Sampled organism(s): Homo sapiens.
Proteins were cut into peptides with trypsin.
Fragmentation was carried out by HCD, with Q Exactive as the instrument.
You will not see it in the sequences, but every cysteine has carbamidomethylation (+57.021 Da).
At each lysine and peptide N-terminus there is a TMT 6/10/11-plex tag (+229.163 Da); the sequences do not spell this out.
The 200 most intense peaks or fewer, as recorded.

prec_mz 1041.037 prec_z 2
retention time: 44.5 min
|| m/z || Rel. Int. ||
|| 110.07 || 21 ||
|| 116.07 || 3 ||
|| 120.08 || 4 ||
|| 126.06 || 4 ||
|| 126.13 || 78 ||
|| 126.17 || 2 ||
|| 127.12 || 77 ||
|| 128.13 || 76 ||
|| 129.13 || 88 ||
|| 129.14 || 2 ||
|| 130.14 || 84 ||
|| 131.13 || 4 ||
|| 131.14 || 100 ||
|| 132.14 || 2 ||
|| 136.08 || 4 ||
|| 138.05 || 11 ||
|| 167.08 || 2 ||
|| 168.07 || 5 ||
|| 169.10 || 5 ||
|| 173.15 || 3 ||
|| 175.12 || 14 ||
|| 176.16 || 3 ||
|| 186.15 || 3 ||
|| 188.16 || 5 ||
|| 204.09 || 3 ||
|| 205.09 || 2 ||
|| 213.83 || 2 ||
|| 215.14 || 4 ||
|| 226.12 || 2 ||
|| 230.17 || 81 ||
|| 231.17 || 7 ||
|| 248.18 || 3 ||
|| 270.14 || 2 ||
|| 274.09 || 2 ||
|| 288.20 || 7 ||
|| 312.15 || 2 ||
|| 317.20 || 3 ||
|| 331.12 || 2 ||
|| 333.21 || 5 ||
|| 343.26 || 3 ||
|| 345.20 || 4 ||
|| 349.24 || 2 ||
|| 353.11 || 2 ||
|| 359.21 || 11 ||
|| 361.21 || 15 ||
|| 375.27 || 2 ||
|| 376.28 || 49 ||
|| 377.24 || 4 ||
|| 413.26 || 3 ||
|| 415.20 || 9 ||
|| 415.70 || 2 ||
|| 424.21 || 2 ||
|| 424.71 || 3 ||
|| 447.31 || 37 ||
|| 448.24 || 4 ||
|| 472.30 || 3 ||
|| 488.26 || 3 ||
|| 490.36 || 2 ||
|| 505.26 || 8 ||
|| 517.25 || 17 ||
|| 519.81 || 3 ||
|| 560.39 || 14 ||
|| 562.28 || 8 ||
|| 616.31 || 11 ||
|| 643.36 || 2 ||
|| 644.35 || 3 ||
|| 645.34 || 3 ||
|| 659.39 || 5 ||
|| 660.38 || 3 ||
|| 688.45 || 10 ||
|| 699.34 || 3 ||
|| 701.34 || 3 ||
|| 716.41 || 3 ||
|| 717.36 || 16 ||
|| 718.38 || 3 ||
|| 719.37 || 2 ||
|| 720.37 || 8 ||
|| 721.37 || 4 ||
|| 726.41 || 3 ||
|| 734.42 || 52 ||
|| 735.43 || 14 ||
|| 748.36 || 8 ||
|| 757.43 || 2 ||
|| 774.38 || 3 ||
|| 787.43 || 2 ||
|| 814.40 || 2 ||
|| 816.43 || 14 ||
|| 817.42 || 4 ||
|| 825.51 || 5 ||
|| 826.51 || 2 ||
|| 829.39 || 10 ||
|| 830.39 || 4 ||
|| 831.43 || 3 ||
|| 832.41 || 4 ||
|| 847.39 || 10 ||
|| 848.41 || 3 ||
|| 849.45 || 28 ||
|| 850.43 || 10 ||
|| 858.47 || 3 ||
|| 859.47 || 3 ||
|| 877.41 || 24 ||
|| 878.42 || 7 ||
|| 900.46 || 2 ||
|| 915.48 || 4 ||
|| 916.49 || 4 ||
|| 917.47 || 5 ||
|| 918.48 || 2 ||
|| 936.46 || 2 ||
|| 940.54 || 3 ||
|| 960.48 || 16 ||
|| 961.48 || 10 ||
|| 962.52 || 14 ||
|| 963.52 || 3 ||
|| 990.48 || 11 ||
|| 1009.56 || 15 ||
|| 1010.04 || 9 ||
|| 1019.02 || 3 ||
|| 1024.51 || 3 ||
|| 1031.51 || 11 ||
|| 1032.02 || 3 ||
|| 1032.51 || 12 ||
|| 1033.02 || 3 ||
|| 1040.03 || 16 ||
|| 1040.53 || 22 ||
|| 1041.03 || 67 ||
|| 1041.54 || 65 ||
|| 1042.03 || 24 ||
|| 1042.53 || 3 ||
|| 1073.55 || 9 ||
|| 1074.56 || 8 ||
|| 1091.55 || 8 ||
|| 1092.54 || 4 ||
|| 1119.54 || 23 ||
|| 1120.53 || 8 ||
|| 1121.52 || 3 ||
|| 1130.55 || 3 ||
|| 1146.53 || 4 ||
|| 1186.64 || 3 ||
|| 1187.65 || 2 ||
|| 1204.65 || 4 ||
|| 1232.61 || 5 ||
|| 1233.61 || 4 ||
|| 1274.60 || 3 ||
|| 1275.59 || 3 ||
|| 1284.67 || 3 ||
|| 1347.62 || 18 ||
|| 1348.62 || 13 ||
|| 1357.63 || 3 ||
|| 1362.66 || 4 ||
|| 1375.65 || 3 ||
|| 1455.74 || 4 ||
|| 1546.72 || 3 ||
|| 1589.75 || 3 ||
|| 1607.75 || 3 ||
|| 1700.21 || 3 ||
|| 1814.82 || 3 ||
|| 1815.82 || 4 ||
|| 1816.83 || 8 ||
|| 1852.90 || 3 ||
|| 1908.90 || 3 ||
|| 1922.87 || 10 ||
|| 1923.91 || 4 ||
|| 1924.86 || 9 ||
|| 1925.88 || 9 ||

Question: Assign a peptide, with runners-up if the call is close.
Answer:
1. MSGGWELELN(+0.98)GTEAK	99%

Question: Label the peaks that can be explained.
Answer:
| m/z | ion |
|---|---|
| 126.13 | reporter ion |
| 127.12 | reporter ion |
| 128.13 | reporter ion |
| 129.13 | reporter ion |
| 129.14 | reporter ion |
| 130.14 | reporter ion |
| 131.14 | reporter ion |
| 132.14 | reporter ion+i |
| 230.17 | intact tag |
| 231.17 | intact tag+i |
| 333.21 | a1 |
| 361.21 | b1 |
| 376.28 | y1 |
| 447.31 | y2 |
| 448.24 | b2 |
| 505.26 | b3 |
| 562.28 | b4 |
| 659.39 | y4-H2O |
| 660.38 | y4-H2O+i |
| 716.41 | y5-H2O |
| 720.37 | a5 |
| 721.37 | a5+i |
| 734.42 | y5 |
| 735.43 | y5+i |
| 748.36 | b5 |
| 831.43 | y6-H2O |
| 832.41 | y6-NH3 |
| 849.45 | y6 |
| 877.41 | b6 |
| 878.42 | b6+i |
| 962.52 | y7 |
| 963.52 | y7+i |
| 990.48 | b7 |
| 1032.51 | precursor-NH3^2 |
| 1033.02 | precursor-NH3^2+i |
| 1041.03 | precursor^2 |
| 1041.54 | precursor^2+i |
| 1073.55 | y8-H2O |
| 1074.56 | y8-H2O+i |
| 1091.55 | y8 |
| 1119.54 | b8 |
| 1186.64 | y9-H2O |
| 1187.65 | y9-H2O+i |
| 1204.65 | y9 |
| 1232.61 | b9 |
| 1233.61 | b9+i |
| 1347.62 | b10 |
| 1348.62 | b10+i |

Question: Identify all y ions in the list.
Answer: y1, y2, y5, y6, y7, y8 and y9.

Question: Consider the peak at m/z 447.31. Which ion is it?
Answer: It is y2 at m/z 447.31: the last 2 residues (AK), charge 1+.

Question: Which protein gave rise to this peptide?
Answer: Complement component 1 Q subcomponent-binding protein, mitochondrial (C1QBP, Q07021), residues 105 to 119.